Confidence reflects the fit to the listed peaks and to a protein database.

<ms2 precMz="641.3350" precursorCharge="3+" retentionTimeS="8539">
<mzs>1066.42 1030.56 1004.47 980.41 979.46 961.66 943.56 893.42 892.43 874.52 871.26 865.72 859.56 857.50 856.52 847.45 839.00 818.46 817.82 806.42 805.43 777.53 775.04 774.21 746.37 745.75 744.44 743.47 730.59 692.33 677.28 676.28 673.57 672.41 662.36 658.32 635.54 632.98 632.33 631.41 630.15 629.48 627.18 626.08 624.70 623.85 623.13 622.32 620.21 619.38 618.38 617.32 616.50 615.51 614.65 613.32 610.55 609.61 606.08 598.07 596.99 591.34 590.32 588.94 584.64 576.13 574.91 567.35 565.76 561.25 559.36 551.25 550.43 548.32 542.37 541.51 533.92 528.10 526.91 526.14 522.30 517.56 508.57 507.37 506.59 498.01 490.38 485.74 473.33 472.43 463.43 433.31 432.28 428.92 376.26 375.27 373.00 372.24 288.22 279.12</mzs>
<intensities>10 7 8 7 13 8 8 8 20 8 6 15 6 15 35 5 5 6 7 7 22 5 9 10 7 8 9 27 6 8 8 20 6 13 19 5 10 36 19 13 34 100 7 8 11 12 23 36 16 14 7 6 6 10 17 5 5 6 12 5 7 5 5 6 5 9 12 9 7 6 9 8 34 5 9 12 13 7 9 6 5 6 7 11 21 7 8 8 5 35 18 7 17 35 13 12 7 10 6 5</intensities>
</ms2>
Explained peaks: 288.22 is y2 +LR | 375.27 is y3 +S | 432.28 is y4 +G | 561.25 is y5 +E | 676.28 is y6 +D | 805.43 is y7 +E | 892.43 is y8 +S | 979.46 is y9 +S | 490.38 is y9++ | 1066.42 is y10 +S | 533.92 is y10++ | 590.32 is y11++ +I | 626.08 is y12++ +A | 672.41 is b4 | 743.47 is b5 +A | 856.52 is b6 +I | 428.92 is b6++ | 943.56 is b7 +S | 472.43 is b7++ | 1030.56 is b8 +S | 559.36 is b9++ +S | 623.85 is b10++ +E | 658.32 is y6-H2O | 550.43 is b9-H2O++ | 635.54 is precursor-H2O+++ | 673.57 is b4 iso1 | 677.28 is y6 iso1 | 744.44 is b5 iso1 | 806.42 is y7 iso1 | 857.50 is b6 iso1 | 893.42 is y8 iso1 | 980.41 is y9 iso1
Assignment: [TMT6plex]-TELVAISSSEDEGSLR
Certainty: near certain
Chemical formula: C77[13C]4H137N20[15N]O32
Monoisotopic mass: 1920.9843 Da
Precursor error: -0.6 ppm
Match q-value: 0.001
Source protein: Microtubule-actin cross-linking factor 1 (Macf1, D3ZHV2)
Position in protein: 572-587
Organism: Rattus norvegicus
Observed mass: 1920.983 Da
Order not fixed by the main ion series: T1-V4, L15-R16

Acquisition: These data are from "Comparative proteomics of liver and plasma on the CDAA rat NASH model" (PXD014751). The sample was obtained from Rattus norvegicus. Recorded for this sample: strain: Han Wistar (RjHan:WI); time: 12 weeks on diet; diet: CDAA and CSAA animals mixed in one TMT plex. Digestion: trypsin. Instrument: Orbitrap Fusion Lumos (fragmentation by CID). MS2 resolution: low (0.5 m/z tolerance).